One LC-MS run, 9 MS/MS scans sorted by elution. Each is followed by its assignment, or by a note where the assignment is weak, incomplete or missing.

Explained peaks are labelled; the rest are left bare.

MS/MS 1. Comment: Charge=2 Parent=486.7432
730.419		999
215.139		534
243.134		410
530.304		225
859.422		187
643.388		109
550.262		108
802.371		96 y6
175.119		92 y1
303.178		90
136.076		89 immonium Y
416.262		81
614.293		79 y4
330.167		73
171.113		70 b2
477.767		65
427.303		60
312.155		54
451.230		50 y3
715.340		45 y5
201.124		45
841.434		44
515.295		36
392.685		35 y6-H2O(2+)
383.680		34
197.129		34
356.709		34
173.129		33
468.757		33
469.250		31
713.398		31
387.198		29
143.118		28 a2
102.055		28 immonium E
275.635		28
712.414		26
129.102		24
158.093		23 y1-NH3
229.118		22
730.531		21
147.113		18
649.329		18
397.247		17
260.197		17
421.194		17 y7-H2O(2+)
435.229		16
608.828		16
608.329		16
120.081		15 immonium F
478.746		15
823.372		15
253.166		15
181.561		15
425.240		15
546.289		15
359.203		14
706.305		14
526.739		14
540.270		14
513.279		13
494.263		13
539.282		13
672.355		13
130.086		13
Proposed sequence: IGSTYFER [0.80]; alternatively something else [0.20]

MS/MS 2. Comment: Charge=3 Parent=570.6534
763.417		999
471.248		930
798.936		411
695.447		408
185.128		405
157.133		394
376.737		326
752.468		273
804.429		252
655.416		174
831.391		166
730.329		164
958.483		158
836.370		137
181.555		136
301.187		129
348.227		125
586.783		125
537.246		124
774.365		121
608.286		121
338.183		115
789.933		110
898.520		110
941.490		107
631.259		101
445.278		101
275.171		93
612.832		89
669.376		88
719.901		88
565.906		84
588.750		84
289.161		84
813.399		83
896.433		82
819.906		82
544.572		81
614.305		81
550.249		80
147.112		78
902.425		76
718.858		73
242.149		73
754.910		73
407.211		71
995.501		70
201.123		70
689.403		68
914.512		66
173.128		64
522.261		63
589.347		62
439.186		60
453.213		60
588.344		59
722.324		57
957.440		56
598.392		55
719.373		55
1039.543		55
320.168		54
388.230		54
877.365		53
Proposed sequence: unknown

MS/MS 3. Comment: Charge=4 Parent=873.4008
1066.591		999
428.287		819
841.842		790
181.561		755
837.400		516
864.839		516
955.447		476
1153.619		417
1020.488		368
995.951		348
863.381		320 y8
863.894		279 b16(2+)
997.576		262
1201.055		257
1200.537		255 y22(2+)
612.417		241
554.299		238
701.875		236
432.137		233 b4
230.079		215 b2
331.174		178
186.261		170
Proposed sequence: NDSDPVPEHVPAELPEEKTESPTQPSDTDKNS with an M+1 precursor [0.55]; alternatively something else [0.45]

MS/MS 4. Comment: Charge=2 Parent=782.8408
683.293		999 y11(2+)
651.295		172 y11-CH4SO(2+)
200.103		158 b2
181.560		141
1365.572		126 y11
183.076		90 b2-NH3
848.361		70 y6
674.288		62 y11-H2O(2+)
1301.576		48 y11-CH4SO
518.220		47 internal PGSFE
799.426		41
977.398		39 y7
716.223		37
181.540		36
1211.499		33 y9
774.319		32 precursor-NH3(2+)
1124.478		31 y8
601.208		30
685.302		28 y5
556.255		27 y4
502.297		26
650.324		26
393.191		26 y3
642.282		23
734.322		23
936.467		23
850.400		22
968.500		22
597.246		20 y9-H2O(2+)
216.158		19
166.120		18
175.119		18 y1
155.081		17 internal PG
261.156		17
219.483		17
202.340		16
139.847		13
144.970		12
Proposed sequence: AQPGSFEYEYAM(ox)R [0.99]
Mass error: +0.4 ppm
Bonds covered: 9 of 12

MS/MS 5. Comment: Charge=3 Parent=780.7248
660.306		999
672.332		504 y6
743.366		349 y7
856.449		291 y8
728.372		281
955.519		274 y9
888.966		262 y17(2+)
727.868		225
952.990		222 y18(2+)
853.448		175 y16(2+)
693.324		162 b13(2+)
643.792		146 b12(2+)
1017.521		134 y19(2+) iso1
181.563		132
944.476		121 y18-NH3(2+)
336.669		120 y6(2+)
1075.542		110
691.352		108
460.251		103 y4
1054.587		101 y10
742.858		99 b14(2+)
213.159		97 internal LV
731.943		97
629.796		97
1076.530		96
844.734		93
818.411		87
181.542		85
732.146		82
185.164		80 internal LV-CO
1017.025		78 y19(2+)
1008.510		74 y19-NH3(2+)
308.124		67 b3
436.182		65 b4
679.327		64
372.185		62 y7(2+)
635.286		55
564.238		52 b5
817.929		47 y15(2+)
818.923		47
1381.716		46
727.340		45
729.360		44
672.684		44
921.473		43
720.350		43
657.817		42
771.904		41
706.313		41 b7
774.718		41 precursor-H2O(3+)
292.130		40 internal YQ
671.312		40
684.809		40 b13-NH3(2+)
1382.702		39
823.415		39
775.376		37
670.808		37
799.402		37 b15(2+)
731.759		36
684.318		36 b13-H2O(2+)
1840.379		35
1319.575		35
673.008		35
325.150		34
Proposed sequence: SGYQQAASEH(cam)GLVVIAPDTSPR [0.50]; alternatively SGYQQAASE(cam)HGLVVIAPDTSPR [0.25]; alternatively something else [0.25]
These differ only in where the modification sits.

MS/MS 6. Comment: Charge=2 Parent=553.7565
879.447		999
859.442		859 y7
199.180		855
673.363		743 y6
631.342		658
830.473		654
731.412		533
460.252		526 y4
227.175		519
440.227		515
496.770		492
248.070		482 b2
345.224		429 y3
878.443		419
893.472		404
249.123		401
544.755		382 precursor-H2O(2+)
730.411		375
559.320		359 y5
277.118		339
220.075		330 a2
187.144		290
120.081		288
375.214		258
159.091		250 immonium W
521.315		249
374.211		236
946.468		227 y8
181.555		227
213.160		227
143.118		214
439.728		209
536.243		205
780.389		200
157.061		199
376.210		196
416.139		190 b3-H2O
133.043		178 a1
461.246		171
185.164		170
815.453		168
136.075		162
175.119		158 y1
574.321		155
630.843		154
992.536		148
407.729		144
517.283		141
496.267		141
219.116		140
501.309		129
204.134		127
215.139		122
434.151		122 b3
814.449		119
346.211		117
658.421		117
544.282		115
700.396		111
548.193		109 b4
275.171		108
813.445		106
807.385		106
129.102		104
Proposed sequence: C(cam)SWNVDGLR [0.99]
Mass error: +0.9 ppm
Bonds covered: 7 of 8

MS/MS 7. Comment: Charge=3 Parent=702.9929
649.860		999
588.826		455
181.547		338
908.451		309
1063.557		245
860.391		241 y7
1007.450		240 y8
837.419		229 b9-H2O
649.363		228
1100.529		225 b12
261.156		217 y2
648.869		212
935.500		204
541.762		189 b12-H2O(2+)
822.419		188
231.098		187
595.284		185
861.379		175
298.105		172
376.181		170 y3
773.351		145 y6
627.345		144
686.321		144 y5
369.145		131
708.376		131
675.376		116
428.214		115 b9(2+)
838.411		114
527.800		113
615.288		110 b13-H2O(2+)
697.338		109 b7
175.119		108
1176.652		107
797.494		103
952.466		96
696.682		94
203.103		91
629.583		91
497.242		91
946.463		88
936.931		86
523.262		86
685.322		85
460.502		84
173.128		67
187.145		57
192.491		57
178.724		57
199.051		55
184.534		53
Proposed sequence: KGETPPSGTSSAFSSYFN(deam)NK [0.85]; alternatively KGETPPSGTSSAFSSYFNN(deam)K [0.05]
These differ only in where the modification sits.
Mass error: +1.3 ppm
Bonds covered: 8 of 19

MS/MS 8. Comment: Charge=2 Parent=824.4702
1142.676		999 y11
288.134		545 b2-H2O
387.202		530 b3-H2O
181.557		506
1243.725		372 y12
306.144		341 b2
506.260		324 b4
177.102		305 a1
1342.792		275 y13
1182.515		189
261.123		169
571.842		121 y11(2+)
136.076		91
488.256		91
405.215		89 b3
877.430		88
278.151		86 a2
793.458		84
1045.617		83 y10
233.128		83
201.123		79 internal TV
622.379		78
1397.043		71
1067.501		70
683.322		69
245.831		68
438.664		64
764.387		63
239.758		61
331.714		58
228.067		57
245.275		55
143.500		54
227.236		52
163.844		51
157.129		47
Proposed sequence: (cam)-FTVTPSTTQVVGILK [0.35]; alternatively something else [0.65]

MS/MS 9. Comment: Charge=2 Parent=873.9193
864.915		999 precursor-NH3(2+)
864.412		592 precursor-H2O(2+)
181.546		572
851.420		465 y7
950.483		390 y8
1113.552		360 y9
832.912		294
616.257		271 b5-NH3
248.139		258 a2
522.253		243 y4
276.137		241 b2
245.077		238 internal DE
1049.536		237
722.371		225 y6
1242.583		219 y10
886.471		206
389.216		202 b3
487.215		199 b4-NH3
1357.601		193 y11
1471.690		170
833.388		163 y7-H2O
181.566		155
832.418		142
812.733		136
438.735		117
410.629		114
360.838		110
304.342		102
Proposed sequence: QFIDEYVETVDM(ox)LK with an M+1 precursor [0.99]
Bonds covered: 8 of 13

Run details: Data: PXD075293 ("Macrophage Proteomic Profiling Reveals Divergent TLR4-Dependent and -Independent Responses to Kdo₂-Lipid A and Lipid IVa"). The origin of the sample is Mus musculus. Immortalized mouse bone-marrow-derived macrophages were stimulated with hexa-acylated Kdo2-lipid A or tetra-acylated lipid IVa extracellularly, by transfection, or by Pam3CSK4 priming followed by transfection (non-canonical inflammasome stimulation), and profiled by label-free proteomics. These runs are a pilot comparing acyloxyacyl hydrolase (AOAH) knockout and wild-type macrophages under double stimulation with Kdo2-lipid A. Recorded for this sample: strain: immortalized bone-marrow-derived macrophages (iBMDM); material: cells; genotype: wild type; treatment: Pam3CSK4 priming then transfected Kdo2-lipid A (double stimulation); time: 6 h priming then 24 h transfection. Digestion enzyme: trypsin. The mass spectrometer used was LTQ Orbitrap Elite, with HCD as the fragmentation method.